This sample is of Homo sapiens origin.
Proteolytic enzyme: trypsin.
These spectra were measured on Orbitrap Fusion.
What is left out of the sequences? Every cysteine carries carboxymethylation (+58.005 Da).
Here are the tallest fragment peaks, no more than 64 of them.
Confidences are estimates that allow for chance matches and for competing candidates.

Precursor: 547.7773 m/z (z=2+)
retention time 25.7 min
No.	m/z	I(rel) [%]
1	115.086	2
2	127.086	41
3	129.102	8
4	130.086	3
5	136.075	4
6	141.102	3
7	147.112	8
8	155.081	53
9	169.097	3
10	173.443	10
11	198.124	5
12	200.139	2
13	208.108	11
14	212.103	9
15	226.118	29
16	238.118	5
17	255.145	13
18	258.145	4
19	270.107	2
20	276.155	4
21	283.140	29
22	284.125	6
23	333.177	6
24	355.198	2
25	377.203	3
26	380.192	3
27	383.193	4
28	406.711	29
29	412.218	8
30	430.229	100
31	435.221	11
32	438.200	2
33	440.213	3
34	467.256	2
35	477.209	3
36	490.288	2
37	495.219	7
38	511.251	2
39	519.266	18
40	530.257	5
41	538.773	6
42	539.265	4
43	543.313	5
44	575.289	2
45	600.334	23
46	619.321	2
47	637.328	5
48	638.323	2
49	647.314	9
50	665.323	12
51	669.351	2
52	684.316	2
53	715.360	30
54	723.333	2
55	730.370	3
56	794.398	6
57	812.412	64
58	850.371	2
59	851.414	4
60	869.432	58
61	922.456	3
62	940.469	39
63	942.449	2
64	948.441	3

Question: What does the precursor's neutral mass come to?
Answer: A neutral mass of 1093.540 Da follows from (m/z − 1.00728) × 2.

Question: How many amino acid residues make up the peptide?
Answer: 12 residues.

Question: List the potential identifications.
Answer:
  GPAGPN[Deamidated]GIPGEK (confidence 99%)

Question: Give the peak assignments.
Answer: 127.086 a2; 129.102 y1-H2O; 130.086 y1-NH3; 141.102 int(PA-CO); 147.112 y1; 155.081 b2; 169.097 int(PA); 198.124 a3; 208.108 b3-H2O; 226.118 b3; 255.145 a4; 258.145 y2-H2O; 270.107 int(GPN[Deamidated]); 276.155 y2; 283.140 b4; 284.125 int(PGE); 333.177 y3; 380.192 b5; 383.193 int(PN[Deamidated]GI); 406.711 y8++; 412.218 y4-H2O; 430.229 y4; 435.221 y9++; 438.200 int(PAGPN[Deamidated]); 477.209 b6-H2O; 495.219 b6; 519.266 y11++; 538.773 precursor-H2O++; 539.265 precursor-NH3++; 543.313 y5; 600.334 y6; 637.328 a8; 647.314 b8-H2O; 665.323 b8; 715.360 y7; 794.398 y8-H2O; 812.412 y8; 869.432 y9; 922.456 y10-H2O; 940.469 y10; 948.441 b11